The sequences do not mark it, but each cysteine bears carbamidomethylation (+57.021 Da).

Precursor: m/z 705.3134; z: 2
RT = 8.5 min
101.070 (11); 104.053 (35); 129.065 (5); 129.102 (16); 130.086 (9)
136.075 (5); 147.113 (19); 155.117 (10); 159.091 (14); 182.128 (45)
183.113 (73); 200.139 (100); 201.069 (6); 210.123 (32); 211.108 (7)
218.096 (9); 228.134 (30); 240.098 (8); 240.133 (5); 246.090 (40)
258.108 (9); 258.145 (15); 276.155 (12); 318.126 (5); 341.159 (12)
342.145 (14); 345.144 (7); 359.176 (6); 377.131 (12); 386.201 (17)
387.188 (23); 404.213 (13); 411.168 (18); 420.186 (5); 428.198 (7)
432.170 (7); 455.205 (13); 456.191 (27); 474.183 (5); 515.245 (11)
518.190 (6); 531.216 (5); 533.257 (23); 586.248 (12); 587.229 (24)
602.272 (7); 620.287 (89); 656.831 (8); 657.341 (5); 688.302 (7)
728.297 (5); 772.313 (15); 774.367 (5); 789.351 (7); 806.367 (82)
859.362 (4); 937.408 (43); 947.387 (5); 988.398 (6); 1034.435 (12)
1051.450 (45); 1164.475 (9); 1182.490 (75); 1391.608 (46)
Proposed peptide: QVMNMWSEQEK, confident, 99%
Modifications: none
Chemical formula: C59H92N16O20S2
Calculated monoisotopic mass: 1408.6115 Da
Bonds covered: 9 of 10
Labelled peaks: 101.070 is a1+ | 104.053 is Imm-M | 129.102 is y1-H2O+ | 130.086 is y1-NH3+ | 147.113 is y1+ | 159.091 is Imm-W | 200.139 is a2+ | 210.123 is b2-H2O+ | 211.108 is b2-NH3+ | 218.096 is internal MN-CO | 228.134 is b2+ | 240.098 is internal EQ-H2O | 246.090 is internal MN | 258.108 is internal EQ | 258.145 is y2-H2O+ | 276.155 is y2+ | 318.126 is internal MW | 341.159 is b3-H2O+ | 342.145 is b3-NH3+ | 359.176 is b3+ | 377.131 is internal MNM | 386.201 is y3-H2O+ | 387.188 is y3-NH3+ | 404.213 is y3+ | 432.170 is internal NMW | 455.205 is b4-H2O+ | 456.191 is b4-NH3+ | 474.183 is internal SEQE | 515.245 is y4-H2O+ | 531.216 is internal WSEQ | 533.257 is y4+ | 586.248 is b5-H2O+ | 587.229 is b5-NH3+ | 602.272 is y5-H2O+ | 620.287 is y5+ | 806.367 is y6+ | 859.362 is b7-H2O+ | 937.408 is y7+ | 988.398 is b8-H2O+ | 1051.450 is y8+ | 1164.475 is y9-H2O+ | 1182.490 is y9+

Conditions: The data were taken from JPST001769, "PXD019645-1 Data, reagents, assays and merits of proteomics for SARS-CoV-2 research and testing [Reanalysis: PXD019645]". Digestion enzyme: trypsin. Which instrument? Orbitrap Fusion Lumos.